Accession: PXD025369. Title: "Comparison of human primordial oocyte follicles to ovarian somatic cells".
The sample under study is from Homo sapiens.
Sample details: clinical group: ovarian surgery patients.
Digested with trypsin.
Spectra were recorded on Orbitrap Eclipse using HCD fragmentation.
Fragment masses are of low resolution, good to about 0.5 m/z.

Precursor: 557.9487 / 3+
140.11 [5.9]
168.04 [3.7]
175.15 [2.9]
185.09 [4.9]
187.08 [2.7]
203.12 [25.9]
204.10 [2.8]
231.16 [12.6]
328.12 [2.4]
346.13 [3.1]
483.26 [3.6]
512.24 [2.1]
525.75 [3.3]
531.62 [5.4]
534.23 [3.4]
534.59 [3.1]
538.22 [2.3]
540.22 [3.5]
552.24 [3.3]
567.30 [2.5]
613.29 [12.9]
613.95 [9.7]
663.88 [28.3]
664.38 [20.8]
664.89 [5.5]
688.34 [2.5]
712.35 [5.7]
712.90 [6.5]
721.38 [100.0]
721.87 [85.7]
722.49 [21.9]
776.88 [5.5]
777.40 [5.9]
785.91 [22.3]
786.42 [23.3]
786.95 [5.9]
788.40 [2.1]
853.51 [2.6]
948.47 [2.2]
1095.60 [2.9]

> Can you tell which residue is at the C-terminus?
R (arginine).

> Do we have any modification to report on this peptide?
Modifications to report: none.

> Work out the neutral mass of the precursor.
Subtract 1.00728 from the m/z and multiply the result by 3: 1670.824 Da.

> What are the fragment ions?
175.15 -> y1, 567.30 -> y4, 483.26 -> y7(2+), 613.29 -> y9(2+), 663.88 -> y10(2+), 721.38 -> y11(2+), 785.91 -> y12(2+), 231.16 -> b2, 346.13 -> b3, 1095.60 -> y8-NH3, 712.35 -> y11-H2O(2+), 776.88 -> y12-H2O(2+), 328.12 -> b3-H2O, 203.12 -> a2, 552.24 -> p-H2O(3+)

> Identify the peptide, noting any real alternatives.
#1 TEDTIFLREYQTR (prob. 99%)

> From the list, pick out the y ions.
y1, y4, y7, y9, y10, y11 and y12.

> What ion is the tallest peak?
Ion: y11(2+). m/z: 721.38. Corresponds to the last 11 residues (DTIFLREYQTR), charge 2+.

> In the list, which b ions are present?
b2 and b3.